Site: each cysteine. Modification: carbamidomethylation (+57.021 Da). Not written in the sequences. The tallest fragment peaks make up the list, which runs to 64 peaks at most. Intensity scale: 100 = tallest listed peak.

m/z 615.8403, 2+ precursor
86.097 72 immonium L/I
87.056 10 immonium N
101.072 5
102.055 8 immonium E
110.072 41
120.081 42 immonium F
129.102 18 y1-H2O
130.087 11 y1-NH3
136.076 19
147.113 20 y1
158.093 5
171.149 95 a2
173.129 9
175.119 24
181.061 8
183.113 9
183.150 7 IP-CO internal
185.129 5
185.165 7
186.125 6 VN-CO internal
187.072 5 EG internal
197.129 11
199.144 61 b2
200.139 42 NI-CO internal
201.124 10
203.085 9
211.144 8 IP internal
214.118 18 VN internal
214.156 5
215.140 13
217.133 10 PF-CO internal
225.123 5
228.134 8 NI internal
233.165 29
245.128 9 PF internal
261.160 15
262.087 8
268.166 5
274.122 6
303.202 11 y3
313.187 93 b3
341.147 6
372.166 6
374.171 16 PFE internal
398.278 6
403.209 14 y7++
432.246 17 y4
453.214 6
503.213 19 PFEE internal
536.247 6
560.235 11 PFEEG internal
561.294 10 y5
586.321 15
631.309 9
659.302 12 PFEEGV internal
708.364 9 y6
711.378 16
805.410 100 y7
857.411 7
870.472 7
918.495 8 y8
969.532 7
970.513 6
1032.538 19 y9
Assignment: VVNIPFEEGVK
Confidence: near certain, 99%
Explained intensity: 70%
Bond coverage: 8 of 10
Source protein: ATP synthase F(0) complex subunit e, mitochondrial (CELE_R04F11.2, Q21732)
Order not fixed by the main ion series: G9-V10

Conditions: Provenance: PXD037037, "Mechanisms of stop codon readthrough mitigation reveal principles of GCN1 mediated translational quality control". Species in the dataset: Caenorhabditis elegans and Homo sapiens. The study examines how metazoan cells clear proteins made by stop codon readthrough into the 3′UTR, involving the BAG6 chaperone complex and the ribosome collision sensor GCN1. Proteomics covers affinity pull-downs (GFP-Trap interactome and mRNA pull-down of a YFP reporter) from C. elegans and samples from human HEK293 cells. The protease here was trypsin. Tandem mass spectra were obtained on Q Exactive HF by means of HCD fragmentation.